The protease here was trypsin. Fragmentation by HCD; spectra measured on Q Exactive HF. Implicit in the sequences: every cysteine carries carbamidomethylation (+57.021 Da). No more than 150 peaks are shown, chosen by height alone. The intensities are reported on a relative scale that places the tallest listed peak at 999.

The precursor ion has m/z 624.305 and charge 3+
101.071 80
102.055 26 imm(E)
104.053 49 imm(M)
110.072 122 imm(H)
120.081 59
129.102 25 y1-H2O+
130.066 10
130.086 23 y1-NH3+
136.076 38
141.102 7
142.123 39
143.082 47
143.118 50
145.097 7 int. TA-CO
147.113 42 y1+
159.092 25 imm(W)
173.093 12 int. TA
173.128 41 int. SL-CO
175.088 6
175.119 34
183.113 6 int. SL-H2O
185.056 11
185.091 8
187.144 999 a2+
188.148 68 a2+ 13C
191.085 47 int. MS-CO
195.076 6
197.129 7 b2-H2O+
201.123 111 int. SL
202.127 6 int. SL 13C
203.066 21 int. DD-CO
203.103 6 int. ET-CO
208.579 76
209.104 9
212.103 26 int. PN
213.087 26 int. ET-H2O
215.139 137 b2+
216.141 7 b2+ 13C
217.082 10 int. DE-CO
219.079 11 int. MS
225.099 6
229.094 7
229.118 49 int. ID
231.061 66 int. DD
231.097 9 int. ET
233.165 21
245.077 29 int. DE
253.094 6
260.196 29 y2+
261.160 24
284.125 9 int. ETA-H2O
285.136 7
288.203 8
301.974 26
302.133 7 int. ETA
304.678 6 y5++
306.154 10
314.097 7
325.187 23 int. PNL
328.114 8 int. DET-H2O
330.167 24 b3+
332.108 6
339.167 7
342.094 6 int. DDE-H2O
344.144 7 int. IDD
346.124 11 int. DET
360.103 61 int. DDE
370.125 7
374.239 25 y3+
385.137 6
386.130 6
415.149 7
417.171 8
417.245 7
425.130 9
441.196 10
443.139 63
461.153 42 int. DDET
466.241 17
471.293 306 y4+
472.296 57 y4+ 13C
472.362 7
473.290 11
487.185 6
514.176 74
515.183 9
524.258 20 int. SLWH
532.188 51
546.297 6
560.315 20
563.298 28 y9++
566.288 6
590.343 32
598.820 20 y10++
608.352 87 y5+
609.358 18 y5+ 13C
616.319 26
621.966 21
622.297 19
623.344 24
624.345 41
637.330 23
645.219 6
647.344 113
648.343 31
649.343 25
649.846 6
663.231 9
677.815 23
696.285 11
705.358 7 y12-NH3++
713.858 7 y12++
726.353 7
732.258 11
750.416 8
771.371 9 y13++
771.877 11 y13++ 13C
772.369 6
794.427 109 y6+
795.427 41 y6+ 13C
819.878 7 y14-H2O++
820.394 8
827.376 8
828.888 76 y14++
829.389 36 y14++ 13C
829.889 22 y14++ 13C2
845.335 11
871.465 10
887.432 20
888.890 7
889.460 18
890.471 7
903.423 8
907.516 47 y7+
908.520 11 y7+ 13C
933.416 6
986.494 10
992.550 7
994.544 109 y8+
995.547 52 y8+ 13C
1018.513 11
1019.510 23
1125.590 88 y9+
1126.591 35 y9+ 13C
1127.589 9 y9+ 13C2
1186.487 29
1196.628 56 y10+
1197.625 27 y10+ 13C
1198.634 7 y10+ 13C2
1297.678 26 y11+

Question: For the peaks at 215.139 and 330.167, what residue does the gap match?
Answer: The gap comes to 115.028. The residue that fits is aspartate (D), residue mass 115.027.

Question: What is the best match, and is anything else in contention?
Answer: TIDDETAMSLWHPNLK
Est. probability: 0.99